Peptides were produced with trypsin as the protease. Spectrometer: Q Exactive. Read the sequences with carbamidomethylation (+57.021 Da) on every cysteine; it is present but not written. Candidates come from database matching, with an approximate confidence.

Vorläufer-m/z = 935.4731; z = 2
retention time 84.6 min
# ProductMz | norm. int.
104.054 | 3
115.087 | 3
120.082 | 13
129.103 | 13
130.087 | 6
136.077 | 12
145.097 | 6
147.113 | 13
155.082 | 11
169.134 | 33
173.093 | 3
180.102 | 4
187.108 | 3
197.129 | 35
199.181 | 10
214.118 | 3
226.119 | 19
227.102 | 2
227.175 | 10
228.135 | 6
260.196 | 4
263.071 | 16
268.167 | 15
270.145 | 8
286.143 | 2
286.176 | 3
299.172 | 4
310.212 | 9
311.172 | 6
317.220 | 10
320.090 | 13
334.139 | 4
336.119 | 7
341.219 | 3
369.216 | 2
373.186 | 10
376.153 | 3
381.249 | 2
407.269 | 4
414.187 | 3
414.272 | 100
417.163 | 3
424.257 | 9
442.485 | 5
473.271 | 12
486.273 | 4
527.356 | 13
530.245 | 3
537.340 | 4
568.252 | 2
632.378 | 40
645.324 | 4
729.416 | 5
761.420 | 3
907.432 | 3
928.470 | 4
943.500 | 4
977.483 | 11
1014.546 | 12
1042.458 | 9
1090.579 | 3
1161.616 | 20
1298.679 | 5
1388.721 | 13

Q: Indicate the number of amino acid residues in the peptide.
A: Peptide length = 17 residues.

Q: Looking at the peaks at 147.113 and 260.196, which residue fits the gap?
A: The spacing of 113.083 matches leucine or isoleucine (L/I), whose residue mass is 113.084.

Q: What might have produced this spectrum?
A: LLM(ox)DGYFADVSDIPGLK
Est. probability: 99%

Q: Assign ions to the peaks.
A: y1 +K at 147.11, y2 +L at 260.20, y3 +G at 317.22, y4 +P at 414.27, y5 +I at 527.36, y7 +SD at 729.42, y10 +ADV at 1014.55, y11 +F at 1161.62, b2 +LL at 227.18, b9 at 1042.46, y1-H2O at 129.10, y1-NH3 at 130.09, b3-CH4SO at 310.21, b6-CH4SO at 645.32, a2 at 199.18, int(IPG) at 268.17, int(M(ox)DG) at 320.09, int(FAD) at 334.14, int(DGY) at 336.12, int(LM(ox)D) at 376.15, int(IPGL) at 381.25, int(DVSD) at 417.16, imm. M at 104.05, imm. F at 120.08, imm. Y at 136.08

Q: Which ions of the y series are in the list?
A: y1, y2, y3, y4, y5, y7, y10 and y11.

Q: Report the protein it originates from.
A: Probable sugar-binding periplasmic protein (HMPREF9195_00152, A0AA87NSF0, Treponema medium), residues 102 to 118.

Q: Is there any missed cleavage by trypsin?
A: Zero missed sites.

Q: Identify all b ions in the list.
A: b2 and b9.